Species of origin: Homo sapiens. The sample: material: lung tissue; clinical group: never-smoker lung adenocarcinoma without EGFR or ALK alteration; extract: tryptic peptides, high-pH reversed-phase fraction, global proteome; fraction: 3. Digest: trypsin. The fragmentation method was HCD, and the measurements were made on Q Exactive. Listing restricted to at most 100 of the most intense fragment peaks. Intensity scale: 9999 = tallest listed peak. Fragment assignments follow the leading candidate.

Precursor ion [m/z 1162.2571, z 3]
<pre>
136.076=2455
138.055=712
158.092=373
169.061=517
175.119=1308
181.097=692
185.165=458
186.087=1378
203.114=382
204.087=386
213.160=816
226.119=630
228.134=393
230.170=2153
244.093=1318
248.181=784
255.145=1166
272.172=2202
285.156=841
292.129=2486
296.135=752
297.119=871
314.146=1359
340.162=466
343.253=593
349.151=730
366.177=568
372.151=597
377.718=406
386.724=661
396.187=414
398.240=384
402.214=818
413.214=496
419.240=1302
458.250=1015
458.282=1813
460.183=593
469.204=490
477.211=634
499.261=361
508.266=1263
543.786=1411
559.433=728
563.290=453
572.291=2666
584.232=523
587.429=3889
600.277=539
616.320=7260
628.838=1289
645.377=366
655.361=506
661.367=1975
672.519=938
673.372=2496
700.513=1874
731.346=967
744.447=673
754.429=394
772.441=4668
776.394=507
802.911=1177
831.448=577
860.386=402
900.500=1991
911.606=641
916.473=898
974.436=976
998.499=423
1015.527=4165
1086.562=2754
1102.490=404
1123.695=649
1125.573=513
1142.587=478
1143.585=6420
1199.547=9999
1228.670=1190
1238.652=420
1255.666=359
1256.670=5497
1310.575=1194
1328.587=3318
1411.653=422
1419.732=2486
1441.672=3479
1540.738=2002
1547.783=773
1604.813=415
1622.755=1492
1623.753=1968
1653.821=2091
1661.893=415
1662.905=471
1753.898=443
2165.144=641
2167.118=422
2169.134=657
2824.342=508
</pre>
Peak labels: y1 (175.119), y2 (272.172), y3 (458.250), y5 (616.320), y6 (731.346), y6^2+ (366.177), y7 (860.386), y8 (974.436), y9 (1102.490), y10 (1199.547), y10^2+ (600.277), y11 (1328.587), y12 (1441.672), y13 (1540.738), y14 (1653.821), b1 (343.253), b2 (458.282), b4 (673.372), b5 (772.441), b6 (900.500), b7 (1015.527), b8 (1086.562), b9 (1143.585), b10 (1256.670), b11 (1419.732), b12 (1547.783), b13 (1604.813), y1-NH3 (158.092), y2-NH3 (255.145), y11-H2O (1310.575), b4-H2O (655.361), b5-H2O (754.429), b7-NH3 (998.499), b9-H2O (1125.573), b10-H2O (1238.652), a4 (645.377), a5 (744.447), a10 (1228.670), int VL-CO (185.165), int QG (186.087), int VL (213.160), int PQ (226.119), int VQ (228.134), int QD (244.093), int GQV (285.156), int YQ (292.129), int QGQ (314.146), int PQN (340.162), int YQG (349.151), int QNE (372.151), int GQVL (398.240), int QGQV (413.214), int DGTW (460.183), int EPQN (469.204), int YQGQ (477.211), int PQNED (584.232), imm(Y) (136.076), tag ion (230.170)
Peptide: (+229.16)-LDNTVQDAGLYQGQVLVIEPQNEDGTWPR
Certainty: high
Theoretical neutral mass: 3483.7473 Da
Precursor mass error: +0.6 ppm
Intensity explained: 72%
Bonds covered: 25 of 28
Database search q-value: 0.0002
From protein: Ubiquitin carboxyl-terminal hydrolase 4 (USP4, Q13107)
Species: Homo sapiens
Neutral mass: 3483.749 Da